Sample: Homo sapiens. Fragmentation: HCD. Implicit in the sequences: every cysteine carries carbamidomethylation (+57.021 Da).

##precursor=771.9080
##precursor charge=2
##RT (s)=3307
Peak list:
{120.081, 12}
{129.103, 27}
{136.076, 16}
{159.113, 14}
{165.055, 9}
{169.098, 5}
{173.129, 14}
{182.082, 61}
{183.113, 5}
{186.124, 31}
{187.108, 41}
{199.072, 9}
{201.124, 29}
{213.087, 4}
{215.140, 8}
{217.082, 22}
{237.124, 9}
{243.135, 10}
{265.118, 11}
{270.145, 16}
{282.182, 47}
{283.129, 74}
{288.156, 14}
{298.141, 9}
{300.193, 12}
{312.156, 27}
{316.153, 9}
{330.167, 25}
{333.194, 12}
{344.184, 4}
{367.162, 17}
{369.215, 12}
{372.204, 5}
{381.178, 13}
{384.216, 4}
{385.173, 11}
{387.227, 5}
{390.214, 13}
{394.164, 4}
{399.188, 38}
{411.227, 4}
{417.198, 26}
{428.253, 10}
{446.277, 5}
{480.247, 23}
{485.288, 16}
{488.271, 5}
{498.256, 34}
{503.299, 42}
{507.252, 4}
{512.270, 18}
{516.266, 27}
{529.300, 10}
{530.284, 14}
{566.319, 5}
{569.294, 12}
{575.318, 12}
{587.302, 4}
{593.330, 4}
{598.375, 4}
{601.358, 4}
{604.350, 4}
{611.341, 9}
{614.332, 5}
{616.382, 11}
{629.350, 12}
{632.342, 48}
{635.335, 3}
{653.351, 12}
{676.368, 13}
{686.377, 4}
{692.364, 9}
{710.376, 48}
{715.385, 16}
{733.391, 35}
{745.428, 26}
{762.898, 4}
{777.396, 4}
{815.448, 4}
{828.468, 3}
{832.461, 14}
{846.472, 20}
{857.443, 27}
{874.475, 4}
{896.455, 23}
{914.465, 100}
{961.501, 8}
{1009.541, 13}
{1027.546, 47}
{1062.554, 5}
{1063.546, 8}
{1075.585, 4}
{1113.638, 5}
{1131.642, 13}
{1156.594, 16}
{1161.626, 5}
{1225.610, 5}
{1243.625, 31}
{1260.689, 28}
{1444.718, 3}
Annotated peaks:
mz,ion
182.082,y1 +Y
283.129,y2 +T
653.351,y5 +KLE
710.376,y6 +G
857.443,y7 +F
914.465,y8 +G
1027.546,y9 +I
1156.594,y10 +E
1243.625,y11 +S
187.108,b2 +VS
300.193,b3 +L
387.227,b4 +S
516.266,b5 +E
629.350,b6 +I
686.377,b7 +G
1131.642,b11
566.319,b11++
1260.689,b12 +E
265.118,y2-H2O
394.164,y3-H2O
507.252,y4-H2O
635.335,y5-H2O
692.364,y6-H2O
896.455,y8-H2O
1009.541,y9-H2O
1225.610,y11-H2O
169.098,b2-H2O
282.182,b3-H2O
369.215,b4-H2O
498.256,b5-H2O
611.341,b6-H2O
1113.638,b11-H2O
159.113,a2
488.271,a5
601.358,a6
762.898,prec-H2O++
173.129,internal-SL-CO
183.113,internal-SL-H2O
186.124,internal-GK
199.072,internal-SE-H2O
201.124,internal-SL
215.140,internal-EI-CO
217.082,internal-SE
243.135,internal-EI
270.145,internal-SLS-H2O
288.156,internal-SLS
312.156,internal-LSE-H2O
330.167,internal-LSE
333.194,internal-FGK
344.184,internal-LET
390.214,internal-GFGK
417.198,internal-SLSE
428.253,internal-GKLE
446.277,internal-FGKL
120.081,imm. F
136.076,imm. Y
Match: VSLSEIGFGKLETY, 0.99
Modifications: none
Precursor error: +2.4 ppm
Share of listed intensity explained: 66%
Bond coverage: 11 of 13
From protein: Cyclin-dependent kinase 16 (CDK16, Q00536)
Measured neutral mass: 1541.801 Da